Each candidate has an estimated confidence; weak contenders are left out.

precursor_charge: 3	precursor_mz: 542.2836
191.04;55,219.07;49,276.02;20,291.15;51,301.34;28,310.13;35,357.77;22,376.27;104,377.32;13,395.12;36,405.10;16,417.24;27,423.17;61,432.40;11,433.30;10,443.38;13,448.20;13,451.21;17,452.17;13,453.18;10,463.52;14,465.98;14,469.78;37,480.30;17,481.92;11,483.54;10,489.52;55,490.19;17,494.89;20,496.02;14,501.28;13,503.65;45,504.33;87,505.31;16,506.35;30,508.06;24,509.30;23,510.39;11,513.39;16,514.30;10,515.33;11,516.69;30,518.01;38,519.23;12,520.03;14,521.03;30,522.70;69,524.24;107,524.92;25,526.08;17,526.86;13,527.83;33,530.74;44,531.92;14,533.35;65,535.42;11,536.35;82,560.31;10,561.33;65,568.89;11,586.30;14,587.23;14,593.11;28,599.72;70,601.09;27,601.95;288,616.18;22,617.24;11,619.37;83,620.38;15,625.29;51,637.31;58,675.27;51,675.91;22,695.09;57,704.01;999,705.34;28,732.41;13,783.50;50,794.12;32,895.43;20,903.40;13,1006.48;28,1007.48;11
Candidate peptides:
1) SMGFIGHYLDQK(+229.16) 99%
Modified residues: a TMT 6/10/11-plex tag on K12; Chemical formula: C71[13C]4H114N17[15N]O20S; Calculated monoisotopic mass: 1623.8282 Da; Precursor error: +0.5 ppm; Intensity explained: 52%; Source protein: ATP-citrate synthase (ACLY, P53396); Location: 1066-1077; Observed mass: 1623.829 Da
Marked peaks: y10^2 704.01, y8^2 601.95, y1 376.27, y2 504.33, y3 619.37, b10^2 561.33, b4 423.17, a2 191.04, b11^2 625.29, b2 219.07, y6^2 516.69, b9 1006.48, b3 276.02, y2 iso1 505.31, y3 iso1 620.38, y1 iso1 377.32, b9 iso1 1007.48

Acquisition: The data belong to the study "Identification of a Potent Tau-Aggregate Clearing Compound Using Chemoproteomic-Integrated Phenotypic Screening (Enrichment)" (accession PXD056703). This sample is of Homo sapiens origin. Sample conditions: strain: SH-SY5Y; material: cell lysate; extract: streptavidin enrichment of probe-labelled proteins. Digested with trypsin. Fragment spectra were generated by CID and measured on Orbitrap Fusion Lumos. MS2 resolution: low (0.5 m/z tolerance).